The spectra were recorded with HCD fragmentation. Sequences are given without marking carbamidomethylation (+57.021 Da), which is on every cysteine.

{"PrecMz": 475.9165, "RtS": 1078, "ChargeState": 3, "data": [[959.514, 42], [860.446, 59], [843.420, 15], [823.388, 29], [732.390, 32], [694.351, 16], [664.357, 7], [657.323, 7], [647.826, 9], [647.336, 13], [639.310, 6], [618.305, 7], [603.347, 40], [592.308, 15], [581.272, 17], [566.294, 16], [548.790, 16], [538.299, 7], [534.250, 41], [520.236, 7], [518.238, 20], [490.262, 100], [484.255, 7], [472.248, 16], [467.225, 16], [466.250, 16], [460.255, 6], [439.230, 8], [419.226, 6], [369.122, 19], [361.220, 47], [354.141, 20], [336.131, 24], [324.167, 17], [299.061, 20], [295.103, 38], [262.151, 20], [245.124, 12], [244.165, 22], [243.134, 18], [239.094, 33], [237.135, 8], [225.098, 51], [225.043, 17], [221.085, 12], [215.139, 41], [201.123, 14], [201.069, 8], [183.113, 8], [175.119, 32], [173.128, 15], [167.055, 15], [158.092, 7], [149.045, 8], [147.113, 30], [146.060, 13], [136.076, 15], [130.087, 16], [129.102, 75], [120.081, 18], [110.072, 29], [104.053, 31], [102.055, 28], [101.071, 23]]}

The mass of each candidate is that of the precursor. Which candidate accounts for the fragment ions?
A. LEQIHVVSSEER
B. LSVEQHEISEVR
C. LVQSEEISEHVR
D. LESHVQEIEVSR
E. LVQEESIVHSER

(D)
Matched b and y ions stand at 4 for A, 7 for B, 1 for C, 15 for D and 1 for E.

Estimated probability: 99%
Assignments: 101.071 -> Q immonium; 102.055 -> E immonium; 110.072 -> H immonium; 158.092 -> y1-NH3; 175.119 -> y1; 215.139 -> a2; 225.098 -> int. SH; 237.135 -> int. HV; 243.134 -> b2; 245.124 -> y2-NH3; 262.151 -> y2; 324.167 -> int. SHV; 336.131 -> int. ESH-H2O; 354.141 -> int. ESH; 361.220 -> y3; 439.230 -> a4; 467.225 -> b4; 472.248 -> y4-H2O; 490.262 -> y4; 538.299 -> a5; 548.790 -> y9^2+; 566.294 -> b5; 592.308 -> y10^2+; 603.347 -> y5; 647.826 -> y11-H2O^2+; 694.351 -> b6; 732.390 -> y6; 823.388 -> b7; 843.420 -> y7-NH3; 860.446 -> y7; 959.514 -> y8